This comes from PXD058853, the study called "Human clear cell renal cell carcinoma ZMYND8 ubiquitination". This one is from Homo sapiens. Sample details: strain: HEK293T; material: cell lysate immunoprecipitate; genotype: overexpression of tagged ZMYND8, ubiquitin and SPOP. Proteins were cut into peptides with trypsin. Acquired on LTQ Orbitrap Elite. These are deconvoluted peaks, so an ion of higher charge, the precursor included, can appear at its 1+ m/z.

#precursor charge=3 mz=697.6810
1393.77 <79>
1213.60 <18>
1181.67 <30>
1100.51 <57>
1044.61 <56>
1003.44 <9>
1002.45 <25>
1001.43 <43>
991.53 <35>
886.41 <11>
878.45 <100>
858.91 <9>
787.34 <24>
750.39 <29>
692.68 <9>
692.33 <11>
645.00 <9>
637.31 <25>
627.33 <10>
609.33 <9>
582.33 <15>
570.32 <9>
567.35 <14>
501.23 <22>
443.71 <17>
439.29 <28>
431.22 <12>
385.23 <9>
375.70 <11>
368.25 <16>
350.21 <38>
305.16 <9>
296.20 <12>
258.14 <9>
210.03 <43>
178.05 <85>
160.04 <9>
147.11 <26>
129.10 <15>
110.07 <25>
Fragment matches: Imm-H 110.07; y1-H2O 129.10; y1 147.11; y2-H2O 258.14; b7++ 375.70; b8-NH3++ 431.22; y7++ 443.71; y8++ 501.23; b6 637.31; y16+++ 645.00; b7 750.39; y6 787.34; b15++ 858.91; b8 878.45; y7 886.41; b9 991.53; y8 1001.43; y9 1100.51; y10 1213.60
Ranking: {"SANHNILQIVDVC[Carbamidomethyl]HDVEK": "99%"}
Modified residues: carbamidomethylation on C13
Molecular formula: C88H143N27O30S
Precursor mass error: -0.2 ppm
Cleavages seen: 10 of 17
Protein's organism: Homo sapiens
Observed mass: 2090.021 Da
Stretches of unproven order: S1-A2, N3-I6, C13-D15, V16-E17